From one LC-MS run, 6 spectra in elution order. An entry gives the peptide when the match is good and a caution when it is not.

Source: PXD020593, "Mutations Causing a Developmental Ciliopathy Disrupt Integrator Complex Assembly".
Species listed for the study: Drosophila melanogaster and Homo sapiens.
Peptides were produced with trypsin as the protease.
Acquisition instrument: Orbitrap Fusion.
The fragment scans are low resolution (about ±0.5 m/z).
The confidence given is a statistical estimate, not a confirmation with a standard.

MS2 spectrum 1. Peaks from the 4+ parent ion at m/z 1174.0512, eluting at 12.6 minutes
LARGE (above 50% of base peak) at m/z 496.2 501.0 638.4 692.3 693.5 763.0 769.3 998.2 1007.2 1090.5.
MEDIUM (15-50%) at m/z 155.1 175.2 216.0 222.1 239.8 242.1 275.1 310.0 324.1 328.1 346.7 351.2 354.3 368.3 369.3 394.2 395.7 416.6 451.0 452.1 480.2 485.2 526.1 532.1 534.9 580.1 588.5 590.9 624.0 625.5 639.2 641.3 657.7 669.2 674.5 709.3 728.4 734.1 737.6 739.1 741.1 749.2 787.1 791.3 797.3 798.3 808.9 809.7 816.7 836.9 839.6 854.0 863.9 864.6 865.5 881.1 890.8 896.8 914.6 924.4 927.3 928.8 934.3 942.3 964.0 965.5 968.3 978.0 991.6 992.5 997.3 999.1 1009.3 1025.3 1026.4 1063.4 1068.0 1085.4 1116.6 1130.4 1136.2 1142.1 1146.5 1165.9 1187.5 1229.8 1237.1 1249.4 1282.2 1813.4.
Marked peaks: none
Best hit: no peptide assigned

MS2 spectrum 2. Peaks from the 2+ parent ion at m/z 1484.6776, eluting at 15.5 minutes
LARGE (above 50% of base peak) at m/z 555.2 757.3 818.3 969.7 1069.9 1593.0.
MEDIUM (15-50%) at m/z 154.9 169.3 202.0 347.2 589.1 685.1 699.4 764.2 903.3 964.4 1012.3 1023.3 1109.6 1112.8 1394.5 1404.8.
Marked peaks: none
Best hit: unidentified

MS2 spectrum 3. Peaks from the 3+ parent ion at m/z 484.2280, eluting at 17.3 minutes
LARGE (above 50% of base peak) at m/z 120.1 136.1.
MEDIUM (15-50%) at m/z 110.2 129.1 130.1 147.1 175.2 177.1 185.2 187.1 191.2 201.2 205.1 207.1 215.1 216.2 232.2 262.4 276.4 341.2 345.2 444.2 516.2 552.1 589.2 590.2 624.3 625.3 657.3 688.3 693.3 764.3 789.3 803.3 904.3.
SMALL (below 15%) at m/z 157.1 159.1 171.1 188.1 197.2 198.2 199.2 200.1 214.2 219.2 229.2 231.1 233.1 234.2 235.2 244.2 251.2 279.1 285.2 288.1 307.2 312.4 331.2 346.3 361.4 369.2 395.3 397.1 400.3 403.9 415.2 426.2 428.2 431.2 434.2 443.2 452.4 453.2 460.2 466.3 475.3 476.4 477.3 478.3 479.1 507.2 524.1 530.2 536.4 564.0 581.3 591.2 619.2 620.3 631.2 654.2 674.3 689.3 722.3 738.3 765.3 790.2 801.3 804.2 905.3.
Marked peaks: y1 +R = 175.2, y2 +G = 232.2, y3 +H = 369.2, y4 +F = 516.2, y5 +D = 631.2, y7 +GT = 789.3, y7²⁺ = 395.3, y8 +D = 904.3, b2 +AF = 219.2, b4 +NT = 434.2, a2 = 191.2, imm F = 120.1, y7+i = 790.2, y8+i = 905.3
Best hit: AFNTLDGTDFHGR [95%]
Explained intensity: 20% | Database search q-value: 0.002 | Order taken from the database: A1-F2, N3-T4, G7-T8

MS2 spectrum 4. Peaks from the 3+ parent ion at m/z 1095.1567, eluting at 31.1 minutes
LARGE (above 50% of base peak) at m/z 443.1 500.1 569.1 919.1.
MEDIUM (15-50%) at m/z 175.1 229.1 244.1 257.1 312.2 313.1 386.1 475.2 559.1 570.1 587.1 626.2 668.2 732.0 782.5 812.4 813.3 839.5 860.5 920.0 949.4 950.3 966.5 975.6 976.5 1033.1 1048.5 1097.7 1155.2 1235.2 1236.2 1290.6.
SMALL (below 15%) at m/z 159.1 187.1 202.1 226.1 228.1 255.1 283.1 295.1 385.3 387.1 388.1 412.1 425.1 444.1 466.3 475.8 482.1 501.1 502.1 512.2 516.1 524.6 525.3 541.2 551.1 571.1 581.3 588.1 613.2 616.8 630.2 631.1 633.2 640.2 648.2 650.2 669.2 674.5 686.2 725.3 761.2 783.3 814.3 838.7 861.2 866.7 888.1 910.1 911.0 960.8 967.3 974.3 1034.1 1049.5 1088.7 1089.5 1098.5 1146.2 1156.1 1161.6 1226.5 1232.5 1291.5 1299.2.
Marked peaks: none
Best hit: unknown

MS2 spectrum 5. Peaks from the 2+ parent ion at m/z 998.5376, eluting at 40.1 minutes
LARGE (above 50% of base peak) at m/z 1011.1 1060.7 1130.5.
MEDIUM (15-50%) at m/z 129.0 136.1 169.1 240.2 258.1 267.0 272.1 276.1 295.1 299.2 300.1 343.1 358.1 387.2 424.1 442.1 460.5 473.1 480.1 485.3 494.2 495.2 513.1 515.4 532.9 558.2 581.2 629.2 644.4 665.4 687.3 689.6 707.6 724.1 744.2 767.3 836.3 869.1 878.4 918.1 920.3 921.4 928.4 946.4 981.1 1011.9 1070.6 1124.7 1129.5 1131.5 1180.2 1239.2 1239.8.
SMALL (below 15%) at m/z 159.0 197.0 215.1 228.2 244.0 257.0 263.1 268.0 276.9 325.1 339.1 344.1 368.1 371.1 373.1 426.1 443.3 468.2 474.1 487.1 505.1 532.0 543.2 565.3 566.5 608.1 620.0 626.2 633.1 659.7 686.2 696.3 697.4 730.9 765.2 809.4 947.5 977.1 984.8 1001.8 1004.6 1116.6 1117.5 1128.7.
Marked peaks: none
Best hit: unknown

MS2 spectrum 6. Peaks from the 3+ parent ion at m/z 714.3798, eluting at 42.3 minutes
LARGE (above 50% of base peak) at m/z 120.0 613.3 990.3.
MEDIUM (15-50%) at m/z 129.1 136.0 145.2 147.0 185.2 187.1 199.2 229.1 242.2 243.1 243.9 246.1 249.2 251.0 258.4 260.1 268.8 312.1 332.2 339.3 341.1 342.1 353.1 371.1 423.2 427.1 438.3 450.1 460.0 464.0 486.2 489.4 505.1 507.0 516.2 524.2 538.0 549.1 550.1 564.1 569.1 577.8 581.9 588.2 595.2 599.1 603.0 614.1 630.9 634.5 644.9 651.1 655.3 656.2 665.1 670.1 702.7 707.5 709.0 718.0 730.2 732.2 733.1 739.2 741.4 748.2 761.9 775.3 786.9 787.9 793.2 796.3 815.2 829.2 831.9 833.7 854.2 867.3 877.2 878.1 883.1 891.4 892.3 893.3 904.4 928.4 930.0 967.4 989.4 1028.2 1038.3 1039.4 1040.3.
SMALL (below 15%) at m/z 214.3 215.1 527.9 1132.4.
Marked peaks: none
Best hit: unassigned